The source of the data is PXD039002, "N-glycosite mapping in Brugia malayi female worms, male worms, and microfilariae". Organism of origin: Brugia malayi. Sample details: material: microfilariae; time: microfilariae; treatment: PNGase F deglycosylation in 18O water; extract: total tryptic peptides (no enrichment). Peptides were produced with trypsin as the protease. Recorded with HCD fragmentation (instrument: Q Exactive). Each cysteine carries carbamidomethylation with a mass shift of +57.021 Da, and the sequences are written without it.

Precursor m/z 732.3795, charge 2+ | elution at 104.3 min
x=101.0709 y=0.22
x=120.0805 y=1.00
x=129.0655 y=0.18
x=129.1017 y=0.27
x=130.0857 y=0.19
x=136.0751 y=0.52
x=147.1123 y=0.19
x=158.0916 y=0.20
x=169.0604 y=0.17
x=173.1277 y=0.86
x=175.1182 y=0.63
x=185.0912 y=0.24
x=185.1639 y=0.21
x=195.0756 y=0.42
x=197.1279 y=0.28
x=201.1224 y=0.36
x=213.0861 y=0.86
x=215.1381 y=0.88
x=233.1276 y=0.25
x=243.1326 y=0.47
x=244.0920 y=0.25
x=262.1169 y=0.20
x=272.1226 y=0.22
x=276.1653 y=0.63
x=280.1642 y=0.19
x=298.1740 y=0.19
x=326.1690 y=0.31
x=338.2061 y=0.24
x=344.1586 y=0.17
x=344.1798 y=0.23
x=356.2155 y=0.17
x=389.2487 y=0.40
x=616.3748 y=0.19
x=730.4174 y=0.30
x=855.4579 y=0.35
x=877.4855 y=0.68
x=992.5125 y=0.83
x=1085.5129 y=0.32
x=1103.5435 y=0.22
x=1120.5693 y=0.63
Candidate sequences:
  (+42.01)-TSLQDFNNLITR (prob. 99%)
Mods: acetylation on the N-terminus | Theoretical neutral mass: 1462.7416 Da | Error: +1.9 ppm | Bonds covered: 8 of 11 | Protein's organism: Brugia malayi | Observed mass: 1462.744 Da
Annotated peaks: immonium F = 120.0805; int(IT) = 215.1381; int(SL-CO) = 173.1277; b2-H2O = 213.0861; y8 = 992.5125; y7 = 877.4855; y9 = 1120.5693; y2 = 276.1653; y1 = 175.1182; y3 = 389.2487; int(SL) = 201.1224; b3-H2O = 326.1690; y6 = 730.4174; int(IT-H2O) = 197.1279; int(QD) = 244.0920; b3 = 344.1798; y9-NH3 = 1103.5435; immonium Q = 101.0709; int(FN) = 262.1169; y1-NH3 = 158.0916; y5 = 616.3748